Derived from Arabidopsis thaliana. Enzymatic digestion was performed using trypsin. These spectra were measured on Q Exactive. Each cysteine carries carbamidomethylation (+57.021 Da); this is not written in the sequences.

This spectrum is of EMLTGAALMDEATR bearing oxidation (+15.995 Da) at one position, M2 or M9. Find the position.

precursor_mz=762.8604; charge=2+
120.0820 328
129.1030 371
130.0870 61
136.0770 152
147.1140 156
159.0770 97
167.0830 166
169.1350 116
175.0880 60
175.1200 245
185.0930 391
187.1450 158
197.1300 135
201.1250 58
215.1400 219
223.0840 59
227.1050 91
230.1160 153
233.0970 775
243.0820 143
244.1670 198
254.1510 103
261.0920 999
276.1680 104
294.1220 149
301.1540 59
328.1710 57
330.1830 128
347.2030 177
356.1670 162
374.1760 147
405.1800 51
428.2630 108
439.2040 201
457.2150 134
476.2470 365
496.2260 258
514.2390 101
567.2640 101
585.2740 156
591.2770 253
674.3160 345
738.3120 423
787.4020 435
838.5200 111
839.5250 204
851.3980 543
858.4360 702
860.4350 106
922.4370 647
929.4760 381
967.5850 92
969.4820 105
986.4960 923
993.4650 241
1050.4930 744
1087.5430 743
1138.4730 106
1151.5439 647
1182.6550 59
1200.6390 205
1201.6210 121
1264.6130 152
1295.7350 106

Site: M9. Peptide: EMLTGAALM(ox)DEATR. Ion(s) b2 at 261.0920, y8 at 922.4370 and y10 at 1050.4930: match for M9, no match for M2.

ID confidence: 99%
Peak assignments: 159.08 = int TG, 175.12 = y1, 187.15 = int LT-28, 197.13 = int LT-18, 215.14 = int LT, 230.12 = int TGA, 233.10 = a2, 243.08 = b2-18, 261.09 = b2, 276.17 = y2, 301.15 = int TGAA, 330.18 = y3-17, 347.20 = y3, 356.17 = b3-18, 374.18 = b3, 457.22 = b4-18, 476.25 = y4, 514.24 = b5-18, 567.26 = y11-18^2+, 585.27 = b6-18, 591.28 = y5, 674.32 = b7, 738.31 = y6, 787.40 = b8, 851.40 = y7, 858.44 = y8-64, 922.44 = y8, 929.48 = y9-64, 986.50 = y10-64, 993.47 = y9, 1050.49 = y10, 1087.54 = y11-64, 1151.54 = y11, 1264.61 = y12